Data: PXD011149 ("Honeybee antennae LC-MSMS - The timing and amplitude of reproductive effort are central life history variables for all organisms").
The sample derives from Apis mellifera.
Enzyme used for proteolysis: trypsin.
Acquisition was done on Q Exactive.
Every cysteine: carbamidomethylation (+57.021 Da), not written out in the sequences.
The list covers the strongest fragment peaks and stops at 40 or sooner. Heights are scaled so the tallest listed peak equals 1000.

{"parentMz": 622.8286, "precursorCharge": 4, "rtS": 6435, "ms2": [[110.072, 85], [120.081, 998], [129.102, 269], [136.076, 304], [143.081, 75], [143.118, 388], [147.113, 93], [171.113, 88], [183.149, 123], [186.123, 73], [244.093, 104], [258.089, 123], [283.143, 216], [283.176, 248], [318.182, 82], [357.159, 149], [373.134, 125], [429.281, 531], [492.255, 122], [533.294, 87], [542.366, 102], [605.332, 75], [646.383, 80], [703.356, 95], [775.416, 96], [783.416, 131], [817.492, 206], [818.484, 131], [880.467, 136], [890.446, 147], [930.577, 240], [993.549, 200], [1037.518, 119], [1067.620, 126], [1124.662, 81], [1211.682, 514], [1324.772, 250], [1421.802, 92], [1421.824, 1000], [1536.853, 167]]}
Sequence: GIFYNEEVDPLSGHLFQLPGKK - 0.99
Elemental formula: C116H174N28O33
Calculated monoisotopic mass: 2487.2798 Da
Precursor error: +2.2 ppm
Cleavages seen: 12 of 21
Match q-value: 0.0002
From protein: Cytochrome P450 6k1 (552418, A0A7M7R984)
Protein's organism: Apis mellifera
Measured neutral mass: 2487.285 Da
Order not shown by the fragments: G1-I2, Y4-V8, G13-H14, F16-Q17, P19-K21
Fragment ions:
y13	1421.824
imm(F)	120.081
y4	429.281
y11	1211.682
a2	143.118
imm(Y)	136.076
y1-18	129.102
y12	1324.772
internal PGK	283.176
y8	930.577
y7	817.492
y14	1536.853
internal NEE	373.134
internal PLSGH	492.255
internal NE	244.093
y5	542.366
y1	147.113
b2	171.113
imm(H)	110.072
b3	318.182
y10	1124.662
internal GK	186.123